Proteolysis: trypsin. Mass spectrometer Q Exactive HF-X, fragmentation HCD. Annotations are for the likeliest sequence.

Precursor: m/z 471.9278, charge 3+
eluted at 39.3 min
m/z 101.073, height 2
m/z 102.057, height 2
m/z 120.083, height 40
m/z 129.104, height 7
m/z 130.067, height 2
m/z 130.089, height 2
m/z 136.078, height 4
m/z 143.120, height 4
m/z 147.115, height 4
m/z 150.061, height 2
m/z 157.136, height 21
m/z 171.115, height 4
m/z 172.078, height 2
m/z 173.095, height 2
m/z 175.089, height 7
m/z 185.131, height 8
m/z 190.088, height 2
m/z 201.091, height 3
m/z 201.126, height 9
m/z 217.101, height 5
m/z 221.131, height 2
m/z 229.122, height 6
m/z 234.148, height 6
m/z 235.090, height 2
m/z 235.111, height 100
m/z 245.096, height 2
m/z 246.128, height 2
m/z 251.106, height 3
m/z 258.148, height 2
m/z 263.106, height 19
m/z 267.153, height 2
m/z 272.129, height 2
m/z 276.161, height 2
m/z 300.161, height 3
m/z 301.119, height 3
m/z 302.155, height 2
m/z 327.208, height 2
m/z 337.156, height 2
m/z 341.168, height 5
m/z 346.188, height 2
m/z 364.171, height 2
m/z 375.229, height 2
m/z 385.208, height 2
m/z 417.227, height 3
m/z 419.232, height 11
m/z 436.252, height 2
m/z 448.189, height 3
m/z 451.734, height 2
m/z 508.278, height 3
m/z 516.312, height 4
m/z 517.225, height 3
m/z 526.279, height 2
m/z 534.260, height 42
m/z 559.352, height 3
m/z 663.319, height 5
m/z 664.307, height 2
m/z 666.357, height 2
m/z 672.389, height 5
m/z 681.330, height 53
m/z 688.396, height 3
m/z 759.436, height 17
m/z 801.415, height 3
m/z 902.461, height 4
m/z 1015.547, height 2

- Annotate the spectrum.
  - y1, 147.115
- y4, 526.279
- y6, 801.415
- y7, 902.461
- y7^2+, 451.734
- y8, 1015.547
- y8^2+, 508.278
- b2, 229.122
- b3, 300.161
- y1-18, 129.104
- y1-17, 130.089
- y2-17, 258.148
- a2, 201.126
- immonium Q, 101.073
- immonium E, 102.057
- immonium F, 120.083

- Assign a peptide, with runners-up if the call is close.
  - VEAVLTFQNHQK 0.99

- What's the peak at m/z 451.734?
  m/z 451.734 = y7^2+; the last 7 residues (TFQNHQK), charge 2+.